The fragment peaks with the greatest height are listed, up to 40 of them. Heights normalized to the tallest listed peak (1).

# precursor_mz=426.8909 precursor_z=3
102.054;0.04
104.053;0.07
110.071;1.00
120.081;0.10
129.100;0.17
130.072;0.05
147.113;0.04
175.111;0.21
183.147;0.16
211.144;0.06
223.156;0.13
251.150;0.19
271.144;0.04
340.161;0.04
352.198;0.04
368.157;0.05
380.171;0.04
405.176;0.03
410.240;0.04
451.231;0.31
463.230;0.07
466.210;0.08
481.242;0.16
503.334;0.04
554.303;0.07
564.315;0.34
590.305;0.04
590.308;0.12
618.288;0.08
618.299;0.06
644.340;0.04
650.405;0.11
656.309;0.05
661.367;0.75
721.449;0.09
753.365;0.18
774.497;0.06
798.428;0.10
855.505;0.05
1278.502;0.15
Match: HLTEHPLFER (high)
Mods: none
Calculated mass: 1277.6517 Da
Precursor mass error: -0.6 ppm
Stretches of unproven order: H1-L2, F8-R10
Peak assignments:
  110.071 H immonium
  661.367 y5
  564.315 y4
  451.231 y3
  251.150 b2
  481.242 b4
  223.156 a2
  798.428 y6
  120.081 F immonium
  463.230 b4-H2O
  618.299 b5
  211.144 internal-PL
  368.157 internal-TEH
  352.198 b3
  590.305 a5
  644.340 y5-NH3
  102.054 E immonium

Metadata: Cleavage enzyme: trypsin.